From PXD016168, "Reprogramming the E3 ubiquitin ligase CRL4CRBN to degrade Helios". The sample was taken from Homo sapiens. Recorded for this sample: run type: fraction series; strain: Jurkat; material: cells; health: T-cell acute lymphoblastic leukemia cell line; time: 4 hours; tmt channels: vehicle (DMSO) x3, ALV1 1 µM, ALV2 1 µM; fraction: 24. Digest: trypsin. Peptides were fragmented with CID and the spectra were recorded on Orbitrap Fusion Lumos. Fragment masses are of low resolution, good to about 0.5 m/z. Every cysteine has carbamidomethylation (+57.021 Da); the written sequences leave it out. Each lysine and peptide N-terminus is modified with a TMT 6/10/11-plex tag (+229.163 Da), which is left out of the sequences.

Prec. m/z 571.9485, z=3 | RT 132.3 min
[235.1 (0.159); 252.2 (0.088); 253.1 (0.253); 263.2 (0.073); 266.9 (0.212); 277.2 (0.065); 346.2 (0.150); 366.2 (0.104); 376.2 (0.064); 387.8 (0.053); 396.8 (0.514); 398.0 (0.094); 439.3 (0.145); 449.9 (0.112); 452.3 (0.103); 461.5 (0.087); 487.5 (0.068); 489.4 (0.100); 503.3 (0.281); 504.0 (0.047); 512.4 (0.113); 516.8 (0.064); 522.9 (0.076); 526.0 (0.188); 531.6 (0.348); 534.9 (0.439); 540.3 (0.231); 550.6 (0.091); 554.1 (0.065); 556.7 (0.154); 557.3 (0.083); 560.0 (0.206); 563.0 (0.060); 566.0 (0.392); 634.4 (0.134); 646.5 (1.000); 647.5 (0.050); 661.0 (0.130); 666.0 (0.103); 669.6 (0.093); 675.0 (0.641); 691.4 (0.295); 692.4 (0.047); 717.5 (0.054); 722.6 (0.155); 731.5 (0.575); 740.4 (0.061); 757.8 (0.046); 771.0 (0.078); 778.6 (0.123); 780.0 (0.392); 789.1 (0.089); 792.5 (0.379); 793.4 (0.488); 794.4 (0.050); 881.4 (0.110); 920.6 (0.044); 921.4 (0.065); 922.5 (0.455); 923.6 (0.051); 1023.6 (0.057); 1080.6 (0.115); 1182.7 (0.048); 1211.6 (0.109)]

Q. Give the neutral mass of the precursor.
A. 1712.824 Da, obtained as 3 × (m/z − 1.00728).

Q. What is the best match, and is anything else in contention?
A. {"MGIDFETGMHIPH": "very high"}

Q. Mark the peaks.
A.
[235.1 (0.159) y_2-18; 252.2 (0.088) y_4^2; 253.1 (0.253) y_2; 263.2 (0.073) n/a; 266.9 (0.212) n/a; 277.2 (0.065) n/a; 346.2 (0.150) y_6^2; 366.2 (0.104) y_3; 376.2 (0.064) n/a; 387.8 (0.053) y_7-18^2; 396.8 (0.514) y_7^2; 398.0 (0.094) n/a; 439.3 (0.145) n/a; 449.9 (0.112) n/a; 452.3 (0.103) y_8-18^2 or y_12^3; 461.5 (0.087) y_8^2; 487.5 (0.068) n/a; 489.4 (0.100) n/a; 503.3 (0.281) y_4; 504.0 (0.047) n/a; 512.4 (0.113) b_7^2; 516.8 (0.064) n/a; 522.9 (0.076) n/a; 526.0 (0.188) y_9-18^2; 531.6 (0.348) n/a; 534.9 (0.439) y_9^2; 540.3 (0.231) n/a; 550.6 (0.091) n/a; 554.1 (0.065) n/a; 556.7 (0.154) n/a; 557.3 (0.083) n/a; 560.0 (0.206) n/a; 563.0 (0.060) n/a; 566.0 (0.392) precursor-18^3; 634.4 (0.134) y_5; 646.5 (1.000) b_4; 647.5 (0.050) b_4 13C; 661.0 (0.130) n/a; 666.0 (0.103) b_10-18^2; 669.6 (0.093) n/a; 675.0 (0.641) b_10^2; 691.4 (0.295) y_6; 692.4 (0.047) y_6 13C; 717.5 (0.054) n/a; 722.6 (0.155) b_11-18^2; 731.5 (0.575) b_11^2; 740.4 (0.061) n/a; 757.8 (0.046) n/a; 771.0 (0.078) b_12-18^2; 778.6 (0.123) n/a; 780.0 (0.392) b_12^2; 789.1 (0.089) n/a; 792.5 (0.379) y_7; 793.4 (0.488) b_5; 794.4 (0.050) b_5 13C; 881.4 (0.110) n/a; 920.6 (0.044) n/a; 921.4 (0.065) y_8; 922.5 (0.455) b_6; 923.6 (0.051) b_6 13C; 1023.6 (0.057) b_7; 1080.6 (0.115) b_8; 1182.7 (0.048) n/a; 1211.6 (0.109) b_9]

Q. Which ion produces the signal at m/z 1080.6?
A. Ion b_8 is the peak at m/z 1080.6: the first 8 residues (MGIDFETG), charge 1+.

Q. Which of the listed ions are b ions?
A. b4, b5, b6, b7, b8, b9, b10, b11 and b12.

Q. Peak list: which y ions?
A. y2, y3, y4, y5, y6, y7, y8 and y9.